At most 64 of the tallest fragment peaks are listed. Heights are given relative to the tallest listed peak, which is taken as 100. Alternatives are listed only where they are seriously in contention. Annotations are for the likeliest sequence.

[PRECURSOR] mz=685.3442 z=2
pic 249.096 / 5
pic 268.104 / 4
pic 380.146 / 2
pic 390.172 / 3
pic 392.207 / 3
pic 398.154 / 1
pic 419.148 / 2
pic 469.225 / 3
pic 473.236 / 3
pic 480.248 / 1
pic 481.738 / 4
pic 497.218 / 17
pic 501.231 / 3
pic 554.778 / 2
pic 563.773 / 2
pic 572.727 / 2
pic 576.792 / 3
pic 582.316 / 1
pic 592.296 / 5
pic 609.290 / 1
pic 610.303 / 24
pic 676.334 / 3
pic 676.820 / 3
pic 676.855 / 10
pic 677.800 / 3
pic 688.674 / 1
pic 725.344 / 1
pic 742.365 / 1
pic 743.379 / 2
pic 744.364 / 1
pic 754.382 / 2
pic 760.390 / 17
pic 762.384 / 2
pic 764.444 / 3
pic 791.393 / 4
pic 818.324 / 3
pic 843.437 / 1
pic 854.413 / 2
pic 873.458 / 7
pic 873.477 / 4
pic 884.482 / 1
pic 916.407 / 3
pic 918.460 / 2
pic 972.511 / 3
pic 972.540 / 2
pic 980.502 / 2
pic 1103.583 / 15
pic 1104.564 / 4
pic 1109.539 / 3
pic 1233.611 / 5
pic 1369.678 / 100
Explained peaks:
y7 760.390
y8 +L 873.458
y9 +V 972.540
y10 +M 1103.583
b3 +HEM 398.154
b4 +V 497.218
b5 +L 610.303
b9 980.502
b10 +E 1109.539
y7-H2O 742.365
b2-H2O 249.096
b3-H2O 380.146
b5-H2O 592.296
b9-H2O²⁺ 481.738
a4 469.225
precursor-H2O²⁺ 676.334
precursor-NH3²⁺ 676.820
precursor 1369.678
Leading candidate: HEMVLPSSVENK [99%]
Mods: none; Formula: C58H96N16O20S; Theoretical neutral mass: 1368.6708 Da; Precursor mass error: +2.3 ppm; Share of listed intensity explained: 71%; Species: Flavobacterium johnsoniae; Neutral mass: 1368.674 Da

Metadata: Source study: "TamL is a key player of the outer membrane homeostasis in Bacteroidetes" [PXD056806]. The sample analysed here came from Flavobacterium johnsoniae. Sample details: medium: CYE medium. Protease for the digest: trypsin. Measurements were performed with timsTOF Pro as the instrument.